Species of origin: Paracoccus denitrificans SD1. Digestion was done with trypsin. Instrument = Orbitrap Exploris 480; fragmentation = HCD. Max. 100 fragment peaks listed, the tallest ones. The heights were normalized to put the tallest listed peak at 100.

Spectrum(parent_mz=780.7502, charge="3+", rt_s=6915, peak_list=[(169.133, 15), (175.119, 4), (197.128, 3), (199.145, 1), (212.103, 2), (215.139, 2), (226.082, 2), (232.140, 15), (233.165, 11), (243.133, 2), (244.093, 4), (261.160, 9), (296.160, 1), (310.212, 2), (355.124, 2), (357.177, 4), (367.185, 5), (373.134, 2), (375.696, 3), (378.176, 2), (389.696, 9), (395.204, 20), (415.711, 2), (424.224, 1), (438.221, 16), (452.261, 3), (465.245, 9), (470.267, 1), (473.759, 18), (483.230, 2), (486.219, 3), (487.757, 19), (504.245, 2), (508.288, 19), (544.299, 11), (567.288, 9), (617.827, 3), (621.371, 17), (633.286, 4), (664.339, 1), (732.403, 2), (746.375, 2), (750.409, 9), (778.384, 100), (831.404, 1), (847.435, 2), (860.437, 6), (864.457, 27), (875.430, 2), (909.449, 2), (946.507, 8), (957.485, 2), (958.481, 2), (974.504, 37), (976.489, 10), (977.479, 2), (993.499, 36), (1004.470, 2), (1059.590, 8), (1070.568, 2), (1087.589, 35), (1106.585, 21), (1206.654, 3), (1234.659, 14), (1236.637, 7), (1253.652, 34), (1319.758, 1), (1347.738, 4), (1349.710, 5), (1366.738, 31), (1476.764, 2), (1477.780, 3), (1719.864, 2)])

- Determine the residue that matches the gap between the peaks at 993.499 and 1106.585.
  For a gap of 113.086, the match is leucine or isoleucine (L/I), with residue mass 113.084.

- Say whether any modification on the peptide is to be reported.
  Yes: cyclisation to pyroglutamate on the N-terminus.

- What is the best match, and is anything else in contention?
  [Gln->pyro-Glu]-QAIRDPNPVIFLENEILYGR
Conf.: 0.99

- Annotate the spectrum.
  int PV-CO at 169.133, y(1) at 175.119, int PV at 197.128, int PN at 212.103, int LE-CO at 215.139, int EN-H2O at 226.082, y(2) at 232.140, int IF-CO at 233.165, int LE at 243.133, int EN at 244.093, int IF at 261.160, b(3) at 296.160, int PVI at 310.212, int ENE-H2O at 355.124, int LEN at 357.177, int ENE at 373.134, y(3)-NH3 at 378.176, b(7)²⁺ at 389.696, y(3) at 395.204, y(7)-NH3²⁺ at 424.224, b(8)²⁺ at 438.221, b(4) at 452.261, int RDPN at 483.230, int LENE at 486.219, b(9)²⁺ at 487.757, int FLEN at 504.245, y(4) at 508.288, b(10)²⁺ at 544.299, b(5) at 567.288, b(11)²⁺ at 617.827, y(5) at 621.371, b(6) at 664.339, y(6)-H2O at 732.403, y(6) at 750.409, b(7) at 778.384, y(7)-NH3 at 847.435, b(15)²⁺ at 860.437, y(7) at 864.457, b(8) at 875.430, a(9) at 946.507, b(9)-NH3 at 957.485, b(9)-NH3 isotope at 958.481, b(9) at 974.504, y(8) at 993.499, a(10) at 1059.590, b(10)-NH3 at 1070.568, b(10) at 1087.589, y(9) at 1106.585, a(11) at 1206.654, b(11) at 1234.659, y(10) at 1253.652, b(12) at 1347.738, y(11)-NH3 at 1349.710, y(11) at 1366.738, b(15) at 1719.864

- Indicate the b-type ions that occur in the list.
  b3, b4, b5, b6, b7, b8, b9, b10, b11, b12 and b15.

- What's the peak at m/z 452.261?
  You are looking at b(4) at m/z 452.261, which corresponds to the first 4 residues (QAIR), charge 1+.

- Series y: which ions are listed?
  y1, y2, y3, y4, y5, y6, y7, y8, y9, y10 and y11.

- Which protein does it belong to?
  Pyruvate dehydrogenase E1 component subunit beta (Pden_3891, A1B8W3), residues 290 to 309.